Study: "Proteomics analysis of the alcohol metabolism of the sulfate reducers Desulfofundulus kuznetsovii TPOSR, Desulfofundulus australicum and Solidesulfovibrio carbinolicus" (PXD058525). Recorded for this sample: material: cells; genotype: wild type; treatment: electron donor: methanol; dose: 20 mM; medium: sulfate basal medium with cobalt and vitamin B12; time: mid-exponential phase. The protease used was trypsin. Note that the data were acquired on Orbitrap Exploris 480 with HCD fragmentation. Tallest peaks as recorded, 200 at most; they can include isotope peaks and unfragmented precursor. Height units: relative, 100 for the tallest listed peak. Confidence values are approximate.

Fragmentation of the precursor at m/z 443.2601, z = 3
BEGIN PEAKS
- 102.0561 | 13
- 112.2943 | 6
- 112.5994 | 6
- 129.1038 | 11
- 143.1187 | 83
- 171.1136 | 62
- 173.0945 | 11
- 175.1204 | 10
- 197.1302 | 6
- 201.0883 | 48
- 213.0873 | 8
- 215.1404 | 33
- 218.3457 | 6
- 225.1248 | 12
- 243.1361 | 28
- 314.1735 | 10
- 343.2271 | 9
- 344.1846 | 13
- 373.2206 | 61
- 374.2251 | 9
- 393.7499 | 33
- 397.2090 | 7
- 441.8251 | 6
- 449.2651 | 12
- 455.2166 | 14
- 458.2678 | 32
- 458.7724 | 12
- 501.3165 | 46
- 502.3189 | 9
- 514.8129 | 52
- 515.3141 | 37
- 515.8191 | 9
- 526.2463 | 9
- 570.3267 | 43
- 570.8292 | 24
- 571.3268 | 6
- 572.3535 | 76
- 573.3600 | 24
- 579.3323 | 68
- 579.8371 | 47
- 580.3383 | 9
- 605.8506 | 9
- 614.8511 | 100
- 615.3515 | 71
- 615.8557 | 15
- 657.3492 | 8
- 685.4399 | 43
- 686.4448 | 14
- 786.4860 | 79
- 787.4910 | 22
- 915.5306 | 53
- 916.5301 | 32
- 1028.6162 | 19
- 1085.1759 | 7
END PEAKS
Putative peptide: VAELETLAKPTR - secure, 99%
Modified residues: none | Molecular formula: C58H102N16O19 | Precursor error: +5.8 ppm | Matched intensity: 94% | Bonds covered: 10 of 11 | Specificity: one end was not made by the enzyme | Residues the ladder does not order: P10-T11
What each peak is: 614.8511 -> y11^2, 143.1187 -> a2, 786.4860 -> y7, 572.3535 -> y5, 615.3515 -> y11^2+i, 579.3323 -> y10^2, 171.1136 -> b2, 373.2206 -> y3, 915.5306 -> y8, 514.8129 -> y9^2, 201.0883 -> internal AE, 579.8371 -> y10^2+i, 501.3165 -> y4, 685.4399 -> y6, 570.3267 -> y10-H2O^2, 515.3141 -> y9^2+i, 215.1404 -> internal TL, 393.7499 -> y7^2, 916.5301 -> y8+i, 458.2678 -> y8^2, 243.1361 -> internal EL, 573.3600 -> y5+i, 570.8292 -> y10-H2O^2+i, 787.4910 -> y7+i, 1028.6162 -> y9, 615.8557 -> y11^2+2i, 686.4448 -> y6+i, 344.1846 -> internal LET, 102.0561 -> Imm-E, 458.7724 -> y8^2+i, 449.2651 -> y8-H2O^2, 225.1248 -> internal EL-H2O, 173.0945 -> internal AE-CO, 314.1735 -> internal AEL, 175.1204 -> y1, 515.8191 -> y9^2+2i, 374.2251 -> y3+i, 605.8506 -> y11-H2O^2, 502.3189 -> y4+i, 580.3383 -> y10^2+2i, 343.2271 -> y6^2, 571.3268 -> y10-H2O^2+2i, 197.1302 -> internal TL-H2O